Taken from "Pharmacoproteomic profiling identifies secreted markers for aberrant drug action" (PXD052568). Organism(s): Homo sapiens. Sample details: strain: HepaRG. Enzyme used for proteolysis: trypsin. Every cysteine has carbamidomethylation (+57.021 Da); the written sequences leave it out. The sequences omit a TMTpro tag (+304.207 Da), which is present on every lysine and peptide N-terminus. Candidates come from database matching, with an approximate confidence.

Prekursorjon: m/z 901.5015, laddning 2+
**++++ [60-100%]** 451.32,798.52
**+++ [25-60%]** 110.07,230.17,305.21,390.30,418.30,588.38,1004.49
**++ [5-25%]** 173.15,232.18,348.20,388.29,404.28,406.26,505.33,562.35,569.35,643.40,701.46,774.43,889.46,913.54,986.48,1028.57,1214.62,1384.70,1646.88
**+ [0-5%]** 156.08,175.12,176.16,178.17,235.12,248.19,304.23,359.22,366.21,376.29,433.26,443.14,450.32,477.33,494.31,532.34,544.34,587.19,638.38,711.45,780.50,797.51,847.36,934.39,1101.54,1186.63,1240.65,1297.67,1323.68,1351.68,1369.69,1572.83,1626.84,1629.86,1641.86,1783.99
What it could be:
- LSGPDDDPLHK: 99%
Modified residues: only the fixed ones; Mass error: +1.0 ppm; Matched intensity: 77%; Bonds covered: 9 of 10; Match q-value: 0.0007; Protein match: Dipeptidyl peptidase 9 (DPP9, Q86TI2); Position in protein: 577-587; Organism: Homo sapiens; Stretches of unproven order: P4-D5
Annotated peaks: immonium H 110.07, whole tag 305.21, internal PLH 348.20, a1 390.30, b1 418.30, internal PDDD 443.14, y1 451.32, a2 477.33, b2 505.33, b3-H2O 544.34, b3 562.35, y2 588.38, y3 701.46, b5 774.43, y4-H2O 780.50, y4 798.52, b6 889.46, y5 913.54, b7-H2O 986.48, b7 1004.49, y6 1028.57, b8 1101.54, a9 1186.63, b9 1214.62, y8 1240.65, y9 1297.67, a10 1323.68, b10 1351.68, y10 1384.70